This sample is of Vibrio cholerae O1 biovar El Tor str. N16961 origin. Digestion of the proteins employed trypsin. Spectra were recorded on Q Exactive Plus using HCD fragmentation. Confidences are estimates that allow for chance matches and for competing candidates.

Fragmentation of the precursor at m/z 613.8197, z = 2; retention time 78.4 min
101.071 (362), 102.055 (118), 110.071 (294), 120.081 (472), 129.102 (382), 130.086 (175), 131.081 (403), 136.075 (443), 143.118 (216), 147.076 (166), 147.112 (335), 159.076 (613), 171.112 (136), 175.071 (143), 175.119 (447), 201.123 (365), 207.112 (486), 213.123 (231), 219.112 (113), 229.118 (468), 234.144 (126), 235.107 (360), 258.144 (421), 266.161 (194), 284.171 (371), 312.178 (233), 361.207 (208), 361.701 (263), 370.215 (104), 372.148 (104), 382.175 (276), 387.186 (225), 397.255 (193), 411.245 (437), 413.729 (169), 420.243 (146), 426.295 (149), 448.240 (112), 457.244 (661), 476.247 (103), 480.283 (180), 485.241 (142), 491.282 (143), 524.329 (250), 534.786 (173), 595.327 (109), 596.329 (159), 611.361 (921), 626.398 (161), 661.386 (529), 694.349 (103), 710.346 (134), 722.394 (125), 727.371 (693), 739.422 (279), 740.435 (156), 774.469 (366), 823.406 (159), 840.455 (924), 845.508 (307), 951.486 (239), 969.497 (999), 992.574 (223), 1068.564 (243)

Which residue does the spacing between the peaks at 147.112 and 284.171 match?
The spacing comes out at 137.059. That corresponds to histidine (H), residue mass 137.059.

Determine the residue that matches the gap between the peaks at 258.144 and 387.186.
The peaks are 129.042 apart, matching glutamate (E) with residue mass 129.043.

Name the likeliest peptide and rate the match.
SAVELNSELHK 99%

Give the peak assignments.
y8 969.497, y7 840.455, y6 727.371, b2 159.076, b3 258.144, a2 131.081, y1-H2O 129.102, y2 284.171, y1 147.112, imm(H) 110.071, y9 1068.564, y8-H2O 951.486, b4 387.186, y2-H2O 266.161, y3 397.255, y1-NH3 130.086, y9 2+ 534.786, y6-NH3 710.346, imm(E) 102.055, y8-H2O 2+ 476.247

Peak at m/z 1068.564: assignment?
Peak at m/z 1068.564, assigned y9: the last 9 residues (VELNSELHK), charge 1+.

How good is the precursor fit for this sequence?
A theoretical m/z of 613.8224 puts the error at -4.4 ppm.

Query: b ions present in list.
b2, b3 and b4.

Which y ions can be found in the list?
y1, y2, y3, y6, y7, y8 and y9.